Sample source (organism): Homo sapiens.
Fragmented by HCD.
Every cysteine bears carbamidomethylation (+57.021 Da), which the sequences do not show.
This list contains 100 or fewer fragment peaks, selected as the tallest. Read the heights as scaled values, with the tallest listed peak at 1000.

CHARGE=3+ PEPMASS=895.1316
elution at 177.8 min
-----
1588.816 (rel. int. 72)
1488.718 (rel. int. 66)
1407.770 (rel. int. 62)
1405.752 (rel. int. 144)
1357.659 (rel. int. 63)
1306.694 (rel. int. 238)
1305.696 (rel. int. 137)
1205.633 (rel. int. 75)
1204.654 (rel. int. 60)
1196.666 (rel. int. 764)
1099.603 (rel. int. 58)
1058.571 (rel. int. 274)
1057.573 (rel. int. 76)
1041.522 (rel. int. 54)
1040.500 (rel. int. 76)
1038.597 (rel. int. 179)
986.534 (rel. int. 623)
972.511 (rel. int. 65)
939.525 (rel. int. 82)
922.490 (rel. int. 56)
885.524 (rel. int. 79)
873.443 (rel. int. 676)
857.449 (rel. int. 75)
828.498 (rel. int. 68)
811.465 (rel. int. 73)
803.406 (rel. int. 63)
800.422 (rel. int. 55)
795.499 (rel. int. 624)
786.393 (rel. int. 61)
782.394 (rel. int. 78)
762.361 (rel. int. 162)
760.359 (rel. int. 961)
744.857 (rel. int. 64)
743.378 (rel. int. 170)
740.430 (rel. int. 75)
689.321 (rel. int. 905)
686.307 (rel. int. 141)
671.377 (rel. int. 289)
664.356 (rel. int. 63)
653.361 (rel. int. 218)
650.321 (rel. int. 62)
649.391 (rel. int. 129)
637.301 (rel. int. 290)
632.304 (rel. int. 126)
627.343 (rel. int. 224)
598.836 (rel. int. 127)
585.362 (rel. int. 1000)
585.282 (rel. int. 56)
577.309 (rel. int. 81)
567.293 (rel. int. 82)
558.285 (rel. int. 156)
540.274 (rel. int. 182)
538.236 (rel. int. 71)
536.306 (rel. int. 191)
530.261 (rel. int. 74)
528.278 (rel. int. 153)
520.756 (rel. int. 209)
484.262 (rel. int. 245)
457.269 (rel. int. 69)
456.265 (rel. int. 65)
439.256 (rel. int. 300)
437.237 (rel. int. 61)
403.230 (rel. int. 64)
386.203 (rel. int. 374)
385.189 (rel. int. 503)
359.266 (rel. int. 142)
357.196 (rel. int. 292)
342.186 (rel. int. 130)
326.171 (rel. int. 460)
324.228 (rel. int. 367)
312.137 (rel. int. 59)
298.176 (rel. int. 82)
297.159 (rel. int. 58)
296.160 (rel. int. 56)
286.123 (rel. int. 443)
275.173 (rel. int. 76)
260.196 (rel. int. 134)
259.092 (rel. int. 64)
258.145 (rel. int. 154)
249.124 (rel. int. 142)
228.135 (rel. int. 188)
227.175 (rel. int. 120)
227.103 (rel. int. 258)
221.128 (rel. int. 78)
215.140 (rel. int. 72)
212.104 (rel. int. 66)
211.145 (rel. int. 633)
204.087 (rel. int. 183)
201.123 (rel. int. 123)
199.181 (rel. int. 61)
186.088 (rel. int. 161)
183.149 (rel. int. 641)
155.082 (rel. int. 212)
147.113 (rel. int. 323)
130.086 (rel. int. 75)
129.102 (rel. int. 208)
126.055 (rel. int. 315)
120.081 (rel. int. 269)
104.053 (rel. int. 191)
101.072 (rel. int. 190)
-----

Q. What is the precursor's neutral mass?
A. (m/z − 1.00728) × 3 = 2682.373 Da.

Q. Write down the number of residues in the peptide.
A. It contains 26 residues.

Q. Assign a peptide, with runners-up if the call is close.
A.
- TGVQTAIEGNSLGQMPIIIAGNDQQK | 99%

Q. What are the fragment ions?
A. 147.113 (y1) | 275.173 (y2) | 403.230 (y3) | 632.304 (y5) | 689.321 (y6) | 760.359 (y7) | 873.443 (y8) | 986.534 (y9) | 1099.603 (y10) | 1196.666 (y11) | 598.836 (y11^2+) | 664.356 (y12^2+) | 258.145 (b3) | 386.203 (b4) | 558.285 (b6) | 671.377 (b7) | 800.422 (b8) | 857.449 (b9) | 129.102 (y1-18) | 130.086 (y1-17) | 540.274 (b6-18) | 653.361 (b7-18) | 782.394 (b8-18) | 1040.500 (b11-18) | 324.228 (int(PII)) | 342.186 (int(MPI)) | 101.072 (immonium Q) | 104.053 (immonium M)